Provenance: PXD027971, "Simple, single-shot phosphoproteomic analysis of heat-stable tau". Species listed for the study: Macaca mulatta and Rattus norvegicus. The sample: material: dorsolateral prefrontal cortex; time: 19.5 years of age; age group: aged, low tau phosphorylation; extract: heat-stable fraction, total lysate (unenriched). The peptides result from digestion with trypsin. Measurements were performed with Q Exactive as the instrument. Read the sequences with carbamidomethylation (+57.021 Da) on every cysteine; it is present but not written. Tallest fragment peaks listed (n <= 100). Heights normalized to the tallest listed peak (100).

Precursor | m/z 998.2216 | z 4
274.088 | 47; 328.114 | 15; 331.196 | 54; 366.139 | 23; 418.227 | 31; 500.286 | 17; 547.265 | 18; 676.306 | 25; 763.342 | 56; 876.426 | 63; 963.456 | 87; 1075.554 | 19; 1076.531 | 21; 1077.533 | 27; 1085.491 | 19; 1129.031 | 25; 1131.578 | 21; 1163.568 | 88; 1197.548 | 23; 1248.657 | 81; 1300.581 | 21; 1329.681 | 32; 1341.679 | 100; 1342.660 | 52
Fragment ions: y(3) 331.196 | y(4) 418.227 | y(5) 547.265 | y(6) 676.306 | y(7) 763.342 | y(8) 876.426 | y(9) 963.456 | y(10) 1076.531 | y(11) 1163.568 | b(18)²⁺ 1085.491 | y(10) M+1 1077.533
Putative IDs: {"SPCGLTEQYLHTDRWPEVSPEDTQSLSLSEESPSK": 0.90}
Formula: C170H261N45O64S; Calculated monoisotopic mass: 3988.8273 Da; Matched intensity: 51%; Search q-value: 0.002; Measured neutral mass: 3988.857 Da; Order not fixed by the main ion series: S1-V18, S19-Q24, P33-K35